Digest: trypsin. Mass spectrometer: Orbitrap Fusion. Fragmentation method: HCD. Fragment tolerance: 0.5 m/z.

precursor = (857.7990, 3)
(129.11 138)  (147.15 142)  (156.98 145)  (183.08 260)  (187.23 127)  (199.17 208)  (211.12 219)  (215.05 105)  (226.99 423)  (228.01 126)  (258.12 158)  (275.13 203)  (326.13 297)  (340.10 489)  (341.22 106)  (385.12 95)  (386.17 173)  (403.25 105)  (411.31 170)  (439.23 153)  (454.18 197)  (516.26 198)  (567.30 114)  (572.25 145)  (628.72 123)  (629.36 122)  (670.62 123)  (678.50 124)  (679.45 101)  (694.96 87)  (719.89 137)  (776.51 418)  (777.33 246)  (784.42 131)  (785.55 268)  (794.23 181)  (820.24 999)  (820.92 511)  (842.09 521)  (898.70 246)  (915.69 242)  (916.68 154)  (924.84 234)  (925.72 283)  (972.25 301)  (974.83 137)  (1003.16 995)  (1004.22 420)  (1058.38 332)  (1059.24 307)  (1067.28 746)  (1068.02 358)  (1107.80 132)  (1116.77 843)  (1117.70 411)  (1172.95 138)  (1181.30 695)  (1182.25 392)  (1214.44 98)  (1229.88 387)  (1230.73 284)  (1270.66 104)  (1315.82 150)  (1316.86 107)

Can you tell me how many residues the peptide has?
A total of 22 residues.

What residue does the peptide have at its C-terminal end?
Lysine, i.e. K.

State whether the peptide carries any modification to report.
No modifications to list.

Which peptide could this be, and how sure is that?
LPEVQGVFDRDPDTLLFLLQQK (prob. 0.99)

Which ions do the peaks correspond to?
147.15 y1 +K, 275.13 y2 +Q, 403.25 y3 +Q, 516.26 y4 +L, 629.36 y5 +L, 776.51 y6 +F, 1315.82 y11, 794.23 y13++ +RD, 924.84 y15++ +FD, 974.83 y16++ +V, 1003.16 y17++ +G, 1067.28 y18++ +Q, 1116.77 y19++ +V, 1181.30 y20++ +E, 1229.88 y21++ +P, 820.24 y21+++, 211.12 b2 +LP, 340.10 b3 +E, 439.23 b4 +V, 567.30 b5 +Q, 628.72 b11++, 785.55 b14++ +PDT, 842.09 b15++ +L, 898.70 b16++ +L, 972.25 b17++ +F, 129.11 y1-H2O, 258.12 y2-NH3, 385.12 y3-H2O, 386.17 y3-NH3, 1107.80 y19-H2O++, 183.08 a2, 411.31 a4, 777.33 y6 isotope, 1316.86 y11 isotope